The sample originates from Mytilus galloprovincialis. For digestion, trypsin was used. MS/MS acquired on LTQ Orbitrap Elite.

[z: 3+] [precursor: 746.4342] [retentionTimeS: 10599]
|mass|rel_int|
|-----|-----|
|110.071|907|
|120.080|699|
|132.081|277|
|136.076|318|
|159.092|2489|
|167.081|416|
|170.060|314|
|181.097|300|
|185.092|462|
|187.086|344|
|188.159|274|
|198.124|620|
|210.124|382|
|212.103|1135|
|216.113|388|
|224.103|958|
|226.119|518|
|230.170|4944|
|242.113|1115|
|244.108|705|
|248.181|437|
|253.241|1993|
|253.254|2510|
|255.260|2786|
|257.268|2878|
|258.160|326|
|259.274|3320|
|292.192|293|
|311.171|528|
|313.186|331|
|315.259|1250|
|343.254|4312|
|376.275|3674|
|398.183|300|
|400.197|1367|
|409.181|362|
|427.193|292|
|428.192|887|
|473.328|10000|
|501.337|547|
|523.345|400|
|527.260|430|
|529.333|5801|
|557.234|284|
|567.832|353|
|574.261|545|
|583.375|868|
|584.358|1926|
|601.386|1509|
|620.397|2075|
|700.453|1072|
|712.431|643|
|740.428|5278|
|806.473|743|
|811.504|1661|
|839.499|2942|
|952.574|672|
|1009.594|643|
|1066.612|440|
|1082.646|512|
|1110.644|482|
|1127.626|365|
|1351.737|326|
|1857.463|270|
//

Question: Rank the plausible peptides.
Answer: (+229.16)-LWPNVLGTPSGWVQPK(+229.16)
Confidence: 0.99
Competing matches: none

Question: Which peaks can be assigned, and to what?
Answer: 159.092: imm(W), 167.081: int(PS-18), 185.092: int(PS), 198.124: int(QP-28), 212.103: int(PN), 216.113: int(GW-28), 224.103: int(PSG-18), 226.119: int(QP), 230.170: tag ion, 242.113: int(PSG), 244.108: int(GW), 311.171: int(PNV), 315.259: a1, 343.254: b1, 376.275: y1, 398.183: int(WPN), 428.192: int(PSGW), 473.328: y2, 501.337: a2, 527.260: int(PSGWV), 529.333: b2, 583.375: y3-18, 584.358: y3-17, 601.386: y3, 700.453: y4, 712.431: a4, 740.428: b4, 811.504: a5, 839.499: b5, 952.574: b6, 1009.594: b7, 1082.646: a8, 1110.644: b8, 1127.626: y8, 1351.737: b11

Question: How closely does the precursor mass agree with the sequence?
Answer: By calculation the m/z is 746.4331, which means an error of +1.5 ppm.

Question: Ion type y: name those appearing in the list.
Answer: y1, y2, y3, y4 and y8.

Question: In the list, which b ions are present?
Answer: b1, b2, b4, b5, b6, b7, b8 and b11.

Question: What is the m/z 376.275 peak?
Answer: The m/z 376.275 peak is y1, meaning the last residue (K), charge 1+.